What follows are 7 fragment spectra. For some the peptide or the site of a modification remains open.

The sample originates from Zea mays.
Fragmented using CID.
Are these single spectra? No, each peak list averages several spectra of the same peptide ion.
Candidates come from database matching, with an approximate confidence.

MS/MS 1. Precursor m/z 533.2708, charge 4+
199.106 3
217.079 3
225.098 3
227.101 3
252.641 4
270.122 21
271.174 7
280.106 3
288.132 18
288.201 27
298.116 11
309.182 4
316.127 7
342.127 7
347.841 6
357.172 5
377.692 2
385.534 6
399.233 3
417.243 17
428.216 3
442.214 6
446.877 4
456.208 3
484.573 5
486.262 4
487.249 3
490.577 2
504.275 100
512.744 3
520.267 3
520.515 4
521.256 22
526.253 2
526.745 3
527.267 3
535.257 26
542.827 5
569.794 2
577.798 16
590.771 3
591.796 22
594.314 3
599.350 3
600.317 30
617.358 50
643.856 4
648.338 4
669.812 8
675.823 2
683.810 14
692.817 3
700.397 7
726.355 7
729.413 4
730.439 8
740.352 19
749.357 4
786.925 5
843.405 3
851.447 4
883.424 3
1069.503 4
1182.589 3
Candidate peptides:
* EW(+15.99)PEDKRQEWLLSELR [favoured, 65%]
* EWPEDKRQEW(+15.99)LLSELR [outside chance, 25%]
* EWP(+15.99)EDKRQEWLLSELR [outside chance, 5%]
Same sequence; the site is what is uncertain.
Species: Zea mays
Fragment matches (first sequence):
199.106 3 internal PE-28
217.079 3 internal SE
225.098 3 ?
227.101 3 internal PE
252.641 4 y4^2
270.122 21 ?
271.174 7 y2-17
280.106 3 ?
288.132 18 internal EW-28
288.201 27 y2
298.116 11 internal EW-18
309.182 4 y5^2
316.127 7 internal EW
342.127 7 internal PED
347.841 6 ?
357.172 5 ?
377.692 2 ?
385.534 6 ?
399.233 3 y3-18
417.243 17 y3
428.216 3 ?
442.214 6 ?
446.877 4 ?
456.208 3 ?
484.573 5 ?
486.262 4 y4-18
487.249 3 y4-17
490.577 2 ?
504.275 100 y4
512.744 3 ?
520.267 3 ?
520.515 4 ?
521.256 22 ?
526.253 2 ?
526.745 3 ?
527.267 3 ?
535.257 26 ?
542.827 5 ?
569.794 2 ?
577.798 16 ?
590.771 3 ?
591.796 22 ?
594.314 3 ?
599.350 3 y5-18
600.317 30 y14^3
617.358 50 y5
643.856 4 ?
648.338 4 ?
669.812 8 ?
675.823 2 ?
683.810 14 ?
692.817 3 ?
700.397 7 ?
726.355 7 ?
729.413 4 y11^2
730.439 8 y6
740.352 19 ?
749.357 4 ?
786.925 5 y12^2
843.405 3 ?
851.447 4 y13^2
883.424 3 ?
1069.503 4 ?
1182.589 3 ?

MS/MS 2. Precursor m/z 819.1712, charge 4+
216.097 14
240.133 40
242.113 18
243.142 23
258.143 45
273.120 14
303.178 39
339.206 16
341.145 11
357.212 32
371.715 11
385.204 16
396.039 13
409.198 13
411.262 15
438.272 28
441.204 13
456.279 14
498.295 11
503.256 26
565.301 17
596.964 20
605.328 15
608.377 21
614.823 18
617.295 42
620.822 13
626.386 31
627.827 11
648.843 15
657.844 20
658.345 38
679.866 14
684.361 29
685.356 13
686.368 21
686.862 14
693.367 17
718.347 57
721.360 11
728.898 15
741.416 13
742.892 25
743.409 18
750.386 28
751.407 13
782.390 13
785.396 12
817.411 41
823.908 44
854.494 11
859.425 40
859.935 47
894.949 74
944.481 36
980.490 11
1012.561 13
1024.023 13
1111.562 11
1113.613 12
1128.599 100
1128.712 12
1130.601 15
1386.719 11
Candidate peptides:
* EKVVGIDLGTTN(+0.98)SAVAAM(+15.99)EGGKPTIVTNAEGAR [secure, 99%]
Bonds covered: 21 of 32
Fragment matches:
216.097 14 internal TN
240.133 40 b2-18
242.113 18 ?
243.142 23 internal GGK
258.143 45 b2
273.120 14 ?
303.178 39 y3
339.206 16 b3-18
341.145 11 ?
357.212 32 b3
371.715 11 ?
385.204 16 internal VGID
396.039 13 ?
409.198 13 ?
411.262 15 internal PTIV
438.272 28 b4-18
441.204 13 ?
456.279 14 b4
498.295 11 ?
503.256 26 y5
565.301 17 ?
596.964 20 y18^3
605.328 15 ?
608.377 21 b6-18
614.823 18 b12^2
617.295 42 y6
620.822 13 ?
626.386 31 b6
627.827 11 ?
648.843 15 y13-17^2
657.844 20 ?
658.345 38 b13^2
679.866 14 ?
684.361 29 ?
685.356 13 b14-17^2
686.368 21 ?
686.862 14 ?
693.367 17 ?
718.347 57 y7
721.360 11 ?
728.898 15 ?
741.416 13 b7
742.892 25 ?
743.409 18 ?
750.386 28 y15^2
751.407 13 ?
782.390 13 ?
785.396 12 ?
817.411 41 y8
823.908 44 y16^2
854.494 11 b8
859.425 40 y17^2
859.935 47 y17^2 M+1
894.949 74 y18^2
944.481 36 y19^2
980.490 11 ?
1012.561 13 b10
1024.023 13 ?
1111.562 11 y11-17
1113.613 12 b11
1128.599 100 y11
1128.712 12 ?
1130.601 15 ?
1386.719 11 b14

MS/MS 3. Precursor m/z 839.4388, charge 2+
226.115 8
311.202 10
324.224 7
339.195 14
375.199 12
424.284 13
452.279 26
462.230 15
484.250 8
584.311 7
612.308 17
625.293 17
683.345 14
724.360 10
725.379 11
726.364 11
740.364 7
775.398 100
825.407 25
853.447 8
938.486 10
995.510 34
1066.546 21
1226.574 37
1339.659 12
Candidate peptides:
* GAPLLC(+57.02)AGITVYSPMK [secure, 99%]
Bonds covered: 12 of 15
Fragment matches:
226.115 8 b3
311.202 10 a4
324.224 7 internal PLL
339.195 14 b4
375.199 12 y3
424.284 13 a5
452.279 26 b5
462.230 15 y4
484.250 8 internal PLLC(+57.02)
584.311 7 a6
612.308 17 b6
625.293 17 y5
683.345 14 b7
724.360 10 y6
725.379 11 ?
726.364 11 ?
740.364 7 b8
775.398 100 y14^2
825.407 25 y7
853.447 8 b9
938.486 10 y8
995.510 34 y9
1066.546 21 y10
1226.574 37 y11
1339.659 12 y12

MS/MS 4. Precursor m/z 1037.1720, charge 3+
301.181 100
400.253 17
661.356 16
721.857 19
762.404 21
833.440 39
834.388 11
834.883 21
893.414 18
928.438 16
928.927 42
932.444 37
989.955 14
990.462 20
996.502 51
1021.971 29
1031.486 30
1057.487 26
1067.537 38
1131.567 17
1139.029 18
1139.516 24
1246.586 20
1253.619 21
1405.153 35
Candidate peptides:
* GPLENLADHLADPVN(+0.98)NNAWAYATNFVPGK [outside chance, 25%]
* GPLENLADHIADPVN(+0.98)NNAWAYATNFVPGK [outside chance, 25%]
* GPLENLADHLADPVNN(+0.98)NAWAYATNFVPGK [outside chance, 25%]
* GPLENLADHLADPVNNN(+0.98)AWAYATNFVPGK [outside chance, 15%]
Fragment matches (first sequence):
301.181 100 y3
400.253 17 y4
661.356 16 y6
721.857 19 b14^2
762.404 21 y7
833.440 39 y8
834.388 11 y15^2
834.883 21 y15^2 M+1
893.414 18 b17^2
928.438 16 ?
928.927 42 b18^2
932.444 37 y17^2
989.955 14 y18^2
990.462 20 y18^2 M+1
996.502 51 y9
1021.971 29 b19^2
1031.486 30 parent-17^3
1057.487 26 b20^2
1067.537 38 y10
1131.567 17 b11
1139.029 18 b21^2
1139.516 24 b21^2 M+1
1246.586 20 b12
1253.619 21 y11
1405.153 35 b26^2

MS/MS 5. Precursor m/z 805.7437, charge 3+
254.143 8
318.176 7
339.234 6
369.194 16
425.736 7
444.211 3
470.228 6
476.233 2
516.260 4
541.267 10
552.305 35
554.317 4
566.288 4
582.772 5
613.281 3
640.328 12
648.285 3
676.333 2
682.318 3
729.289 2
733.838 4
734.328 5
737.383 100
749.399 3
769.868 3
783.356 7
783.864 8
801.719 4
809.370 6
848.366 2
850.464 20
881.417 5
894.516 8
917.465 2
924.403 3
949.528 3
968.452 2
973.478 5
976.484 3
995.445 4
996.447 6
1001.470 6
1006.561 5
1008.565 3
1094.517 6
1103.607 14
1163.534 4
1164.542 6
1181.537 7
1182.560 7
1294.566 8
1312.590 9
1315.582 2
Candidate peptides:
* GIFFTQDWVSMPGVIPVASGGIH [secure, 99%]
Bonds covered: 14 of 22 | Species: Zea mays
Fragment matches:
254.143 8 internal PGV
318.176 7 b3
339.234 6 ?
369.194 16 y8^2
425.736 7 y9^2
444.211 3 ?
470.228 6 y5
476.233 2 ?
516.260 4 ?
541.267 10 y6
552.305 35 y12^2
554.317 4 ?
566.288 4 b5
582.772 5 ?
613.281 3 ?
640.328 12 y7
648.285 3 ?
676.333 2 b6-18
682.318 3 ?
729.289 2 ?
733.838 4 ?
734.328 5 ?
737.383 100 y8
749.399 3 ?
769.868 3 ?
783.356 7 ?
783.864 8 ?
801.719 4 ?
809.370 6 b7
848.366 2 ?
850.464 20 y9
881.417 5 ?
894.516 8 ?
917.465 2 ?
924.403 3 ?
949.528 3 y10
968.452 2 ?
973.478 5 ?
976.484 3 ?
995.445 4 b8
996.447 6 ?
1001.470 6 ?
1006.561 5 y11
1008.565 3 ?
1094.517 6 b9
1103.607 14 y12
1163.534 4 b10-18
1164.542 6 ?
1181.537 7 b10
1182.560 7 ?
1294.566 8 b11-18
1312.590 9 b11
1315.582 2 ?

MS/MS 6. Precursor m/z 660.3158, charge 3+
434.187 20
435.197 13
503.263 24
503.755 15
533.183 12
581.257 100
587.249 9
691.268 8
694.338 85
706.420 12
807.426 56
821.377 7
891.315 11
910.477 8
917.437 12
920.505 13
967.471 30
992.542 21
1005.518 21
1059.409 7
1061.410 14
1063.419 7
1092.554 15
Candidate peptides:
* GQM(+15.99)EAWDGPALLLFSDGR [probable, 85%]
* GQMEAW(+15.99)DGPALLLFSDGR [outside chance, 5%]
Same sequence; the site is what is uncertain.
Bonds covered: 7 of 17 | Species: Zea mays
Fragment matches (first sequence):
434.187 20 y4
435.197 13 ?
503.263 24 ?
503.755 15 ?
533.183 12 b5
581.257 100 y5
587.249 9 ?
691.268 8 ?
694.338 85 y6
706.420 12 ?
807.426 56 y7
821.377 7 ?
891.315 11 b8
910.477 8 ?
917.437 12 ?
920.505 13 y8
967.471 30 ?
992.542 21 ?
1005.518 21 ?
1059.409 7 b10
1061.410 14 ?
1063.419 7 ?
1092.554 15 ?

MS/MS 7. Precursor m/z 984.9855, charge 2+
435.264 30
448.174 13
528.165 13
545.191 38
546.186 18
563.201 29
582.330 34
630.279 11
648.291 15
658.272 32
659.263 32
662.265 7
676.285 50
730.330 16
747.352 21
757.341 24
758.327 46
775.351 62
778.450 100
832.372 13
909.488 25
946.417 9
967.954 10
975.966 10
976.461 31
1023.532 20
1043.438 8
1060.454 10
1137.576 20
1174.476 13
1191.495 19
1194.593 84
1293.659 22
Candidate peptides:
* EGNFDLVGNNMPVFFIR [secure, 99%]
Bonds covered: 10 of 16 | Species: Zea mays
Fragment matches:
435.264 30 y3
448.174 13 b4
528.165 13 ?
545.191 38 b5-18
546.186 18 b5-18 M+1
563.201 29 b5
582.330 34 y4
630.279 11 ?
648.291 15 a6
658.272 32 b6-18
659.263 32 b6-17
662.265 7 ?
676.285 50 b6
730.330 16 ?
747.352 21 a7
757.341 24 b7-18
758.327 46 b7-17
775.351 62 b7
778.450 100 y6
832.372 13 b8
909.488 25 y7
946.417 9 b9
967.954 10 ?
975.966 10 parent-18^2
976.461 31 parent-17^2
1023.532 20 y8
1043.438 8 b10-17
1060.454 10 b10
1137.576 20 y9
1174.476 13 b11-17
1191.495 19 b11
1194.593 84 y10
1293.659 22 y11